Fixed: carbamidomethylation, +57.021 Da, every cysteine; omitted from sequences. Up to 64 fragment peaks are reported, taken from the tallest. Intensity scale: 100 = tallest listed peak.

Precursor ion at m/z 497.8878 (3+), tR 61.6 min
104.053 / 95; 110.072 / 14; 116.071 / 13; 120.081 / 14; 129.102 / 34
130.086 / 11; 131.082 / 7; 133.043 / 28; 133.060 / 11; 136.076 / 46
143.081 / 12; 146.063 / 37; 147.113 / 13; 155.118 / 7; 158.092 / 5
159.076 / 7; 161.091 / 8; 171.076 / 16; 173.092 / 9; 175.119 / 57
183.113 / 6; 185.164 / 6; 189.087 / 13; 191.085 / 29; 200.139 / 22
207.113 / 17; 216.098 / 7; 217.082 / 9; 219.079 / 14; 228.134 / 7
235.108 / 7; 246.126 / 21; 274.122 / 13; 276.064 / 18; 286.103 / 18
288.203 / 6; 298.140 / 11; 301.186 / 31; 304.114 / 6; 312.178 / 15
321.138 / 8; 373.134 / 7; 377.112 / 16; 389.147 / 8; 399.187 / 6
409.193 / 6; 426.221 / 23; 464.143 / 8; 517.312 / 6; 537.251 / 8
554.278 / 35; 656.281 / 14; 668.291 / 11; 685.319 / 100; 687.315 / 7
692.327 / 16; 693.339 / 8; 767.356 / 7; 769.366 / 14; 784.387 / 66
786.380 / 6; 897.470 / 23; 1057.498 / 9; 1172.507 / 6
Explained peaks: y1 +R (175.119), y2 +H (312.178), y3 +N (426.221), y4 +Q (554.278), y5 +M (685.319), y6 +V (784.387), y7 +L (897.470), y8 +C (1057.498), b2 +MS (219.079), y1-NH3 (158.092), y3-NH3 (409.193), y4-NH3 (537.251), y5-NH3 (668.291), y6-NH3 (767.356), a2 (191.085), ST-CO internal (161.091), ST-H2O internal (171.076), ST internal (189.087), TD internal (217.082), CL-CO internal (246.126), CL internal (274.122), DC internal (276.064), STD-H2O internal (286.103), STD internal (304.114), TDC internal (377.112), DCL internal (389.147), STDC internal (464.143), Imm-M (104.053), Imm-H (110.072), Imm-C(cam) (133.043)
Leading candidate: MSTDCLVMQNHR (confidence 0.99)
Matched intensity: 62%
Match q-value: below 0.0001
Organism: Glycine max
Precursor neutral mass: 1490.642 Da
Order not shown by the fragments: M1-S2, T3-D4

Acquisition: Species sampled: Glycine max. The sample: material: leaf; setting: growth chamber, vermiculite; time: 28 days after planting. Enzyme: trypsin. The mass spectrometer was Q Exactive HF.